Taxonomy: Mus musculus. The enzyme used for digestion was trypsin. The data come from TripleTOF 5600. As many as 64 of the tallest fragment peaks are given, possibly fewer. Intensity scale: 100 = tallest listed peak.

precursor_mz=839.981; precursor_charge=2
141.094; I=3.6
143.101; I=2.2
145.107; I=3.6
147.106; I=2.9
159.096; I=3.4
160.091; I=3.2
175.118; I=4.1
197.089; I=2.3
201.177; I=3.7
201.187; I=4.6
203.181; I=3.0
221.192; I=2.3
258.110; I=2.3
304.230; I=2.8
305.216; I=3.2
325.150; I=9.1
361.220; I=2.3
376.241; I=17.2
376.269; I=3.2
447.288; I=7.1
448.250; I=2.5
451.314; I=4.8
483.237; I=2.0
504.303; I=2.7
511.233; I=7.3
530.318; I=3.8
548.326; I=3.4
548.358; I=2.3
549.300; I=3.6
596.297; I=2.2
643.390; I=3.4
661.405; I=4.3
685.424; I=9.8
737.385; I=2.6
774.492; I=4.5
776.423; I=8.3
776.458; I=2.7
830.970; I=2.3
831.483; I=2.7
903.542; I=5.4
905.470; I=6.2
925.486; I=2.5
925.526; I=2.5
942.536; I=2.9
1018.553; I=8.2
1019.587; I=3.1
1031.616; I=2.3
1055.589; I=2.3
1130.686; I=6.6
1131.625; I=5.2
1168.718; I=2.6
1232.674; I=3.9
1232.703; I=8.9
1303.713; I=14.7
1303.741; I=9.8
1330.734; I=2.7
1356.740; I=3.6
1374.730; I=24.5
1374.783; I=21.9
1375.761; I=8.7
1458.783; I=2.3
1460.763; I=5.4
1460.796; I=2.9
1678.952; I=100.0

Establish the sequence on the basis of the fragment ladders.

Precursor (2+) at m/z 839.981: neutral mass 1677.947 Da.

Stepping through the y ions from the C-terminus, beginning from water plus a proton (19.018):
y1 175.118: +156.100 = R
y3 361.220: +186.102 = a gap, perhaps S + V
y4 448.250: +87.030 = S
y5 549.300: +101.050 = T
y7 776.423: +227.123 = a gap, perhaps A + R, or L/I + N, or Q + V
y8 905.470: +129.047 = E
y9 1018.553: +113.083 = L/I
y10 1131.625: +113.072 = L/I
y11 1232.674: +101.049 = T
y12 1303.713: +71.039 = A
Gap between the last y ion and the whole peptide (MH+): 375.24 = A with the terminal +304.21

The b series is read from the N-terminus and starts from a proton (1.007):
b2 447.288: +446.281 = tentatively A + A, after taking off the terminal +304.21
b3 548.326: +101.038 = T
b5 774.492: +226.166 = tentatively L/I + L/I
b6 903.542: +129.050 = E
b7 1031.616: +128.074 = Q
b8 1130.686: +99.070 = V

Reading, N- to C-terminus: [iTRAQ8plex]-AATLLEQVTS[186.102 Da]R (unresolved stretches are given as masses). I and L are not distinguished.

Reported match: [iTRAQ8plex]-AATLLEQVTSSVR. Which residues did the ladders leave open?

SV weighs 186.100, for the gap of 186.102.
Its calculated mass is 1677.957 Da, and the precursor gives 1677.947.

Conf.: 0.99
Labelled peaks: y1 at 175.118, y3 at 361.220, b2 at 447.288, y4 at 448.250, b3-18 at 530.318, b3 at 548.326, y5 at 549.300, b5 at 774.492, y7 at 776.423, parent-18(2+) at 830.970, parent-17(2+) at 831.483, b6 at 903.542, y8 at 905.470, y9 at 1018.553, b7 at 1031.616, b8 at 1130.686, y10 at 1131.625, y11 at 1232.674, y12 at 1303.713, parent at 1678.952